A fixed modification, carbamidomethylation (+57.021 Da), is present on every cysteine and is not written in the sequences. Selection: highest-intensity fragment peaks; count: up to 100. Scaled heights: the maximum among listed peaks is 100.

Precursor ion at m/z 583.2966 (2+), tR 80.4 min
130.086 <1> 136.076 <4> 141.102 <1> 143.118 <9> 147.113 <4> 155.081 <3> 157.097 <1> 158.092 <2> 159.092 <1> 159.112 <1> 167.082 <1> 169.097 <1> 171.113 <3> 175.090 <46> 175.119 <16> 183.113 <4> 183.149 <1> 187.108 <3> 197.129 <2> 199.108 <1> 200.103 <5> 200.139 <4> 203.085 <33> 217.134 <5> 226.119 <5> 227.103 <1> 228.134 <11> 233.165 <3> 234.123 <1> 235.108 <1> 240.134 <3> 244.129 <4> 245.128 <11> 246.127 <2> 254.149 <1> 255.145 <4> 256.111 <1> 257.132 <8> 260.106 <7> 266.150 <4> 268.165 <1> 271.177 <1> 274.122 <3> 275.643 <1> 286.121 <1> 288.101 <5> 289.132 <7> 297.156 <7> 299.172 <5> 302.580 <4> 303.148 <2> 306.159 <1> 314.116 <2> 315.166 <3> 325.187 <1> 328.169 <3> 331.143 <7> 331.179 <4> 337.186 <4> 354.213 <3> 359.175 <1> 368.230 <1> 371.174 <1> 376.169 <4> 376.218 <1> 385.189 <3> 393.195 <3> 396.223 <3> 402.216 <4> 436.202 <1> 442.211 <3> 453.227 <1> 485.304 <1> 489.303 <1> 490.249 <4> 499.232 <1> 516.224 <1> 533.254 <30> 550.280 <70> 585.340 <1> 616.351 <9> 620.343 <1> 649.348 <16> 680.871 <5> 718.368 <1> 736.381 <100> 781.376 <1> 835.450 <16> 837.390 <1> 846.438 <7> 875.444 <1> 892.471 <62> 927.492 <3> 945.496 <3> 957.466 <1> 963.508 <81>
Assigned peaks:
m/z 175.119: y1
m/z 306.159: y2
m/z 453.227: y3
m/z 550.280: y4
m/z 649.348: y5
m/z 736.381: y6
m/z 835.450: y7
m/z 892.471: y8
m/z 963.508: y9
m/z 203.085: b2
m/z 274.122: b3
m/z 331.143: b4
m/z 158.092: y1-NH3
m/z 289.132: y2-NH3
m/z 436.202: y3-NH3
m/z 533.254: y4-NH3
m/z 718.368: y6-H2O
m/z 875.444: y8-NH3
m/z 945.496: y9-H2O
m/z 256.111: b3-H2O
m/z 499.232: b6-H2O
m/z 175.090: a2
m/z 246.127: a3
m/z 303.148: a4
m/z 157.097: int(GV)
m/z 159.112: int(VS-CO)
m/z 169.097: int(VS-H2O)
m/z 187.108: int(VS)
m/z 197.129: int(VP)
m/z 217.134: int(PF-CO)
m/z 226.119: int(GVS-H2O)
m/z 228.134: int(AGV)
m/z 244.129: int(GVS)
m/z 245.128: int(PF)
m/z 260.106: int(MAG)
m/z 315.166: int(AGVS)
m/z 359.175: int(MAGV)
m/z 376.169: int(PFM)
Match: AMAGVSVPFMR [99%]
Modifications: none
Elemental formula: C51H84N14O13S2
Calculated mass: 1164.5784 Da
Precursor mass error: +0.2 ppm
Explained intensity: 77%
Bonds covered: 9 of 10
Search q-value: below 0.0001
Order taken from the database: A1-M2

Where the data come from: Sample organism: Cajanus cajan. Protein cleavage by trypsin. Acquisition was done on Q Exactive HF.